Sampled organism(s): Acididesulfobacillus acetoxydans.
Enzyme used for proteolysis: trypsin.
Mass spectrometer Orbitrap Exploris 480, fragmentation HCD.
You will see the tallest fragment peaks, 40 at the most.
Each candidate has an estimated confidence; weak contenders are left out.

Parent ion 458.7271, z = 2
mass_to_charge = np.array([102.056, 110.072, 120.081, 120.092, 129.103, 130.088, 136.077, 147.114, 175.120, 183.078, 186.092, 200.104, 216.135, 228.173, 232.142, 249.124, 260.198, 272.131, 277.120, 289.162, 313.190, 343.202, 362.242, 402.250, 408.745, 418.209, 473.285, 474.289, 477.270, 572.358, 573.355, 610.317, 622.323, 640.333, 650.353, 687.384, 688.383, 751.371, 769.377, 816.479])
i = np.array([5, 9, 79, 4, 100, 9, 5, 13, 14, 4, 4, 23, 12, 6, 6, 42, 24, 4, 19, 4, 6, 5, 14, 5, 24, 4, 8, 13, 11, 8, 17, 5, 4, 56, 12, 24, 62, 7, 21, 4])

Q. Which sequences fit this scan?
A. FEYDSKK
Posterior probability: 0.99

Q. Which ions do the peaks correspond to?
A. immonium E at 102.056, immonium F at 120.081, y1-H2O at 129.103, y1-NH3 at 130.088, immonium Y at 136.077, y1 at 147.114, int. SK at 216.135, a2 at 249.124, b2 at 277.120, y3 at 362.242, y4 at 477.270, y5-H2O at 622.323, y5 at 640.333, y6-H2O at 751.371, y6 at 769.377

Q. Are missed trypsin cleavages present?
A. 1: after K6.